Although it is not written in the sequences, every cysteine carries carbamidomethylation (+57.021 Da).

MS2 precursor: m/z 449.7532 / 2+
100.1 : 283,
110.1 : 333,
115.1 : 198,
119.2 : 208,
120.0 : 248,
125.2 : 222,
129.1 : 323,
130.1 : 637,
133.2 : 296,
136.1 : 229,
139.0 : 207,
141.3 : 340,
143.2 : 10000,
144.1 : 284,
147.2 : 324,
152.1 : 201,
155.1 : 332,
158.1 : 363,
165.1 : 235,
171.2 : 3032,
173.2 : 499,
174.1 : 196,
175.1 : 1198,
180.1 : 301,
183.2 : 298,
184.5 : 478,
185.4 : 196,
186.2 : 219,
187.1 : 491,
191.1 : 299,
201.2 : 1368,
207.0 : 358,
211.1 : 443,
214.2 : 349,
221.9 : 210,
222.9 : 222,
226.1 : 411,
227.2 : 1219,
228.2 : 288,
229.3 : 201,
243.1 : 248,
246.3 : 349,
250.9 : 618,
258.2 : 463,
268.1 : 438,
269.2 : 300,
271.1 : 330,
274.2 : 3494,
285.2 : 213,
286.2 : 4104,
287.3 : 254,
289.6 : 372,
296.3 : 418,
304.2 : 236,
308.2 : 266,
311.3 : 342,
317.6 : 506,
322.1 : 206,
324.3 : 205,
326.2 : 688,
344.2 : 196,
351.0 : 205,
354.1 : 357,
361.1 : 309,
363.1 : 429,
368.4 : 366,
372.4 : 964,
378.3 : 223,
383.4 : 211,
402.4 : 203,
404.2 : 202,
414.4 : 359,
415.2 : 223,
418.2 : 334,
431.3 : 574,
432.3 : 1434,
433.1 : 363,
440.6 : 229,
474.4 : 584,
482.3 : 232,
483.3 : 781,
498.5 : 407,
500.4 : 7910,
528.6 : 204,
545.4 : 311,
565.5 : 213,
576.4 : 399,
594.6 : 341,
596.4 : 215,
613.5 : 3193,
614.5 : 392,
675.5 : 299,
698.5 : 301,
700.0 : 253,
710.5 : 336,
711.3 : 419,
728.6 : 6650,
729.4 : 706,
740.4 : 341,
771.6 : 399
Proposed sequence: GIDLPEVR (0.99)
Cleavages seen: 5 of 7; Protein match: RNA helicase (DR_0335, Q9RXH8); Protein positions: 352-359
Identified fragments:
* 143.2 = a2
* 171.2 = b2
* 175.1 = y1
* 258.2 = a3
* 274.2 = y2
* 286.2 = b3
* 482.3 = y4-H2O
* 500.4 = y4
* 613.5 = y5
* 614.5 = y5 13C
* 728.6 = y6
* 729.4 = y6 13C

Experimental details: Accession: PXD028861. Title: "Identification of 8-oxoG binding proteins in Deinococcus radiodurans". Sample species: Deinococcus radiodurans R1 = ATCC 13939 = DSM 20539. The study searches for proteins in Deinococcus radiodurans that preferentially bind RNA carrying the oxidative lesion 8-oxoG. Whole-cell lysates were pulled down with biotinylated RNA oligonucleotides carrying 8-oxoG or unmodified guanine, and the bound proteins were identified by LC-MS/MS and compared between the two baits. The sample: strain: R1 (ATCC 13939); material: whole-cell lysate; genotype: wild type; treatment: 8-oxoG-modified RNA bait; medium: TGY; time: harvested at OD600 0.8; extract: RNA affinity pull-down eluate. The protease used was trypsin. Peptide fragmentation: HCD. Fragment tolerance: 0.5 m/z.